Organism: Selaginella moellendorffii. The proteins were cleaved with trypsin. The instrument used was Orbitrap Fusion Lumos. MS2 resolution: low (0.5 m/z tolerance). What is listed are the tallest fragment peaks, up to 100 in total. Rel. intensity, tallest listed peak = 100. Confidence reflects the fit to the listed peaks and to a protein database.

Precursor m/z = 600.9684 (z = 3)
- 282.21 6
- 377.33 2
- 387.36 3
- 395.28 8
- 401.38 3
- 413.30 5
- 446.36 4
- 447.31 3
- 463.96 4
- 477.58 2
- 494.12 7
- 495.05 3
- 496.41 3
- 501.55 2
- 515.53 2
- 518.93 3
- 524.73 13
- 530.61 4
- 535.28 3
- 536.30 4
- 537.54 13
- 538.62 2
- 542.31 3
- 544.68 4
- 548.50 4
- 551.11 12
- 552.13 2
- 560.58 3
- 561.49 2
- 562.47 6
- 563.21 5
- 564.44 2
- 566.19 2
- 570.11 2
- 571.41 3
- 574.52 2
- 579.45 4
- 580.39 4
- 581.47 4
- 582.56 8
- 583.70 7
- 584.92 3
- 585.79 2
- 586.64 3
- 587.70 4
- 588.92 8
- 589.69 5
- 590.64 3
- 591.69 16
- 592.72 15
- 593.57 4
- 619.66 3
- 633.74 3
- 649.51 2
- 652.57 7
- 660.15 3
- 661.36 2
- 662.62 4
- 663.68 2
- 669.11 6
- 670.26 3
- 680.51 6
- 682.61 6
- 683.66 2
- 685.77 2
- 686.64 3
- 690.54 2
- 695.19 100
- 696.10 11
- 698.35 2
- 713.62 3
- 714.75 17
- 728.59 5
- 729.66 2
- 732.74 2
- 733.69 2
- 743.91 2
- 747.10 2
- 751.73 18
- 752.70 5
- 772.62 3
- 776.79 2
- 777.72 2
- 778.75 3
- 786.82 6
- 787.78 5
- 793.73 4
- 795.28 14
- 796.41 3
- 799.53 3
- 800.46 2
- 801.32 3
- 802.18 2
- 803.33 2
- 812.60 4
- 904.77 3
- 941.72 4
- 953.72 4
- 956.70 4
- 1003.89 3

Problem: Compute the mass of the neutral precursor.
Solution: In daltons, 1799.883, from (m/z − 1.00728) × 3.

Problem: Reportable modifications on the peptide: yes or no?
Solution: No, nothing to report.

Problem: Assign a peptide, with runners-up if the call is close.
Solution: DPSLWESPNLFKPDR
P(correct): 98%
Competing matches: none found

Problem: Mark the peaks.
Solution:
537.54 → y9 2+
695.19 → y11 2+
751.73 → y12 2+
795.28 → y13 2+
413.30 → b4

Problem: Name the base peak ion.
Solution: m/z 695.19 represents y11 2+, namely the last 11 residues (WESPNLFKPDR), charge 2+.